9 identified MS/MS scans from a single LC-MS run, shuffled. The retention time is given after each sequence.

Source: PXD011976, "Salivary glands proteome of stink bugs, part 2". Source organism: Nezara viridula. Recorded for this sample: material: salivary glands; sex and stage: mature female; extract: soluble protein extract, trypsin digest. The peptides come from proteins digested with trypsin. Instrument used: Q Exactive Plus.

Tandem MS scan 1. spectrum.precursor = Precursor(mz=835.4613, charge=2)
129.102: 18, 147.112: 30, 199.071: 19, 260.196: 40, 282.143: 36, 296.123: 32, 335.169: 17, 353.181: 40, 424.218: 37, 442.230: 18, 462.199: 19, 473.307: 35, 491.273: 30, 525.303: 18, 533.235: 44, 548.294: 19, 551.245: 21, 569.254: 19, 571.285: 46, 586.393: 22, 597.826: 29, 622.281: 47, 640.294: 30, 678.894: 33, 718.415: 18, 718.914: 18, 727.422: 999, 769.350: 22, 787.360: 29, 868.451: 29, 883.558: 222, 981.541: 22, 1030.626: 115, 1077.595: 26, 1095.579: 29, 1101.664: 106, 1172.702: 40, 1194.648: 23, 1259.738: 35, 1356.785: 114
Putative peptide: ESPPSAAFPTVINVLK, 99%
Marked peaks: 147.112 y1 +K, 260.196 y2 +L, 473.307 y4 +NV, 586.393 y5 +I, 883.558 y8 +PTV, 1030.626 y9 +F, 1101.664 y10 +A, 1172.702 y11 +A, 1259.738 y12 +S, 1356.785 y13 +P, 678.894 y13^2, 727.422 y14^2 +P, 569.254 b6, 640.294 b7 +A, 787.360 b8 +F, 129.102 y1-H2O, 718.415 y14-H2O^2, 718.914 y14-NH3^2, 199.071 b2-H2O, 296.123 b3-H2O, 551.245 b6-H2O, 622.281 b7-H2O, 769.350 b8-H2O, 282.143 internal-SPP, 353.181 internal-PPSA, 424.218 internal-PPSAA, 525.303 internal-PTVIN, 571.285 internal-PPSAAF
RT: 48.7 min

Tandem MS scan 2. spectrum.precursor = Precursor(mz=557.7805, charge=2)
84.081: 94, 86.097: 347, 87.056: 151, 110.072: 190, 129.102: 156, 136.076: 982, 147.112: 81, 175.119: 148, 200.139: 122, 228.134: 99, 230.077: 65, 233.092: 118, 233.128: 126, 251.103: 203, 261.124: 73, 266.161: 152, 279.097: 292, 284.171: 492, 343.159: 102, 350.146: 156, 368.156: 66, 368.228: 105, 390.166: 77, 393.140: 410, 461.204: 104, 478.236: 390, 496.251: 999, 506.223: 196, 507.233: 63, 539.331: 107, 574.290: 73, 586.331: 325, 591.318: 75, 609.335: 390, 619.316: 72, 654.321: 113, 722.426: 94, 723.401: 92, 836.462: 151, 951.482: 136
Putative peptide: YDNLIPDHK, 99%
Marked peaks: 147.112 y1 +K, 284.171 y2 +H, 496.251 y4 +PD, 609.335 y5 +I, 836.462 y7 +NL, 951.482 y8 +D, 279.097 b2 +YD, 393.140 b3 +N, 506.223 b4 +L, 129.102 y1-H2O, 266.161 y2-H2O, 478.236 y4-H2O, 591.318 y5-H2O, 251.103 a2, 200.139 internal-NL-CO, 228.134 internal-NL, 230.077 internal-DN, 343.159 internal-DNL, 350.146 internal-PDH, 84.081 immonium K-NH3, 86.097 immonium L/I, 87.056 immonium N, 110.072 immonium H, 136.076 immonium Y
RT: 20.5 min

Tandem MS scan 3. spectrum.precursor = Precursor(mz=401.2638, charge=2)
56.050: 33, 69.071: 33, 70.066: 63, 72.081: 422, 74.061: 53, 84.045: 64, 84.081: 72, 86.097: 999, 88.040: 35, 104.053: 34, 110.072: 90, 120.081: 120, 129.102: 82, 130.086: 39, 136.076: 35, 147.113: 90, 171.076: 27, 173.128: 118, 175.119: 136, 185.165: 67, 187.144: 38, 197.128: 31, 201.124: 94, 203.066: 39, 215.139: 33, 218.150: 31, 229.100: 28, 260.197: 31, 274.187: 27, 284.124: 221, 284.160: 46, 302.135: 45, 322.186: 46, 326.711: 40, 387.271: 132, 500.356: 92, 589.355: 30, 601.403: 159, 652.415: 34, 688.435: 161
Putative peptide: ISTIIVR, 98%
Marked peaks: 175.119 y1 +R, 274.187 y2 +V, 387.271 y3 +I, 500.356 y4 +I, 601.403 y5 +T, 688.435 y6 +S, 201.124 b2 +IS, 284.160 b3-H2O, 173.128 a2, 187.144 internal-TI-CO, 197.128 internal-TI-H2O, 215.139 internal-TI, 72.081 immonium V, 74.061 immonium T, 86.097 immonium L/I
RT: 23.8 min

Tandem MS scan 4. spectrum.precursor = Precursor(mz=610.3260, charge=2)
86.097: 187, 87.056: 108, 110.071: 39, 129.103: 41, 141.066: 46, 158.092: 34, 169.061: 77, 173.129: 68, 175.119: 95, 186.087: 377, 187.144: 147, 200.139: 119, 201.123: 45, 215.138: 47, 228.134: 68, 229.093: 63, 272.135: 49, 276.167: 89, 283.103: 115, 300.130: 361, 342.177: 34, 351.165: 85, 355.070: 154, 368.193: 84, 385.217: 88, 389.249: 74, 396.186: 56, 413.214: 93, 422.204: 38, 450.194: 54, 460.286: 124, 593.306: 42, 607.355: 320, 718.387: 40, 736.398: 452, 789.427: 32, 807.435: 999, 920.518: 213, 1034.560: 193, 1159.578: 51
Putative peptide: ANNLAEFAITR, 99%
Marked peaks: 175.119 y1 +R, 276.167 y2 +T, 389.249 y3 +I, 460.286 y4 +A, 607.355 y5 +F, 736.398 y6 +E, 807.435 y7 +A, 920.518 y8 +L, 1034.560 y9 +N, 186.087 b2 +AN, 300.130 b3 +N, 413.214 b4 +L, 718.387 y6-H2O, 789.427 y7-H2O, 169.061 b2-NH3, 283.103 b3-NH3, 396.186 b4-NH3, 158.092 a2, 272.135 a3, 385.217 a4, 187.144 internal-IT-CO, 200.139 internal-NL-CO, 215.138 internal-IT, 228.134 internal-NL, 229.093 internal-NN, 342.177 internal-NNL, 86.097 immonium L/I, 87.056 immonium N
RT: 34.2 min

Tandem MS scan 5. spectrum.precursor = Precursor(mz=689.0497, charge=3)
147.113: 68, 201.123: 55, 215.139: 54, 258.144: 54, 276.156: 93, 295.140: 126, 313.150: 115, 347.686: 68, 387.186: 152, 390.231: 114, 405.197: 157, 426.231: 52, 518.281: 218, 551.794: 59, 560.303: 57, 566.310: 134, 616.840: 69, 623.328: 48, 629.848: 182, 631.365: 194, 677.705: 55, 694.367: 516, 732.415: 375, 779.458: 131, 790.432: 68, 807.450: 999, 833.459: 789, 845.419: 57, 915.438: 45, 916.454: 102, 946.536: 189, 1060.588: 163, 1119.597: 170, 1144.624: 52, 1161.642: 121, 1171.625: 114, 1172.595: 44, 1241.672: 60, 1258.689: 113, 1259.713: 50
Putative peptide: APFHLQIPTNLTTLIEEK, 99%
Marked peaks: 147.113 y1 +K, 276.156 y2 +E, 405.197 y3 +E, 518.281 y4 +I, 631.365 y5 +L, 732.415 y6 +T, 833.459 y7 +T, 946.536 y8 +L, 1060.588 y9 +N, 1161.642 y10 +T, 1258.689 y11 +P, 629.848 y11^2, 566.310 b5, 694.367 b6 +Q, 347.686 b6^2, 807.450 b7 +I, 1119.597 b10 +PTN, 560.303 b10^2, 616.840 b11^2 +L, 258.144 y2-H2O, 387.186 y3-H2O, 1144.624 y10-NH3, 1241.672 y11-NH3, 790.432 b7-NH3, 551.794 b10-NH3^2, 779.458 a7, 215.139 internal-LT, 295.140 internal-PTN-H2O, 313.150 internal-PTN, 426.231 internal-IPTN, 623.328 internal-PFHLQ
RT: 54.8 min

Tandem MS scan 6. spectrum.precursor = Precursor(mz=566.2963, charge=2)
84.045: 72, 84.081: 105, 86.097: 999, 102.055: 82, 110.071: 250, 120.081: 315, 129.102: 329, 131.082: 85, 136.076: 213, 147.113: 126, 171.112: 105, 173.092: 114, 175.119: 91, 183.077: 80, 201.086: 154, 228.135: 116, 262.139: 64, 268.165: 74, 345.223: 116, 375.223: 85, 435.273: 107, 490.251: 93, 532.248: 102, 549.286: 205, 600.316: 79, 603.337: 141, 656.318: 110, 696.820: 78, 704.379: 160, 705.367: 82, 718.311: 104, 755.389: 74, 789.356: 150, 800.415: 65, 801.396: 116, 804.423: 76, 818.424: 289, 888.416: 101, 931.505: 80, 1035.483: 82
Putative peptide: EAINTLDLDK, 99%
Marked peaks: 147.113 y1 +K, 262.139 y2 +D, 375.223 y3 +L, 490.251 y4 +D, 603.337 y5 +L, 704.379 y6 +T, 818.424 y7 +N, 931.505 y8 +I, 201.086 b2 +EA, 129.102 y1-H2O, 800.415 y7-H2O, 801.396 y7-NH3, 183.077 b2-H2O, 102.055 a1, 173.092 a2, 228.135 internal-IN, 84.045 immonium E-H2O, 84.081 immonium K-NH3, 86.097 immonium L/I
Probably mixed in: ASFYGHFVAGEDQNR [z=3] - 175.119 y1, 532.248 y4, 718.311 y6, 888.416 y8, 1035.483 y9
RT: 26.7 min

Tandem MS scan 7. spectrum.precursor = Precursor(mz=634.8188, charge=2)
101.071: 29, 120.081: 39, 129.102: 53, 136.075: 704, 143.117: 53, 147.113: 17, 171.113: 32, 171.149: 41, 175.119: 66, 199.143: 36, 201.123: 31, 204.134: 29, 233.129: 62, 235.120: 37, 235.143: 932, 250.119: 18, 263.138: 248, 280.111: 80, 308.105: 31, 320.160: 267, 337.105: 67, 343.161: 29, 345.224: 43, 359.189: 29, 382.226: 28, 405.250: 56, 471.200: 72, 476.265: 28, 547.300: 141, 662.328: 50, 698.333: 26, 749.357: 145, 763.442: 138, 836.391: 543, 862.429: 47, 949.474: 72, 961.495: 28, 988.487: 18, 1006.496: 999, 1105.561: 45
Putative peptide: YVGLSSDAMGLR, 99%
Marked peaks: 175.119 y1 +R, 345.224 y3 +GL, 476.265 y4 +M, 547.300 y5 +A, 662.328 y6 +D, 749.357 y7 +S, 836.391 y8 +S, 949.474 y9 +L, 1006.496 y10 +G, 1105.561 y11 +V, 263.138 b2 +YV, 320.160 b3 +G, 988.487 y10-H2O, 235.143 a2, 143.117 internal-GL-CO, 171.113 internal-GL, 201.123 internal-LS, 136.075 immonium Y
RT: 33.0 min

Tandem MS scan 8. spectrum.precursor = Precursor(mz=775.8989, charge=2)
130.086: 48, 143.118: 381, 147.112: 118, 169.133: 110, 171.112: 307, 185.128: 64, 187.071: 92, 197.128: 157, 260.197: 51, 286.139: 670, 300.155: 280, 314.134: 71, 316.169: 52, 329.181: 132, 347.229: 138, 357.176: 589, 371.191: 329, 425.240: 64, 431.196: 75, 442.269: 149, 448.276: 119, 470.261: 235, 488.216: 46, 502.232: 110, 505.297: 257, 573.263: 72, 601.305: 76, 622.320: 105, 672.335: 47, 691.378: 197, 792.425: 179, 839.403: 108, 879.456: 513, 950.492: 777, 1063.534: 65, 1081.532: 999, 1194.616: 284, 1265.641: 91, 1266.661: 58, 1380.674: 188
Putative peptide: AVDALMASTWGTSIK, 99%
Marked peaks: 147.112 y1 +K, 260.197 y2 +I, 347.229 y3 +S, 448.276 y4 +T, 505.297 y5 +G, 691.378 y6 +W, 792.425 y7 +T, 879.456 y8 +S, 950.492 y9 +A, 1081.532 y10 +M, 1194.616 y11 +L, 1380.674 y13 +DA, 171.112 b2 +AV, 286.139 b3 +D, 357.176 b4 +A, 470.261 b5 +L, 601.305 b6 +M, 672.335 b7 +A, 130.086 y1-NH3, 143.118 a2, 329.181 a4, 185.128 internal-AL, 187.071 internal-DA, 300.155 internal-DAL, 316.169 internal-ALM, 431.196 internal-DALM
RT: 42.2 min

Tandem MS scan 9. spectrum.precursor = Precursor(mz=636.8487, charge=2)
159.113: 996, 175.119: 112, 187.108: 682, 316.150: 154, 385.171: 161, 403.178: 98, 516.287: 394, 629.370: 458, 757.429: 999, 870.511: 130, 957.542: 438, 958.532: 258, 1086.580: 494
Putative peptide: SVESLQLNVQR, 99%
Marked peaks: 175.119 y1 +R, 516.287 y4 +NVQ, 629.370 y5 +L, 757.429 y6 +Q, 870.511 y7 +L, 957.542 y8 +S, 1086.580 y9 +E, 187.108 b2 +SV, 316.150 b3 +E, 403.178 b4 +S, 385.171 b4-H2O, 159.113 a2
RT: 27.3 min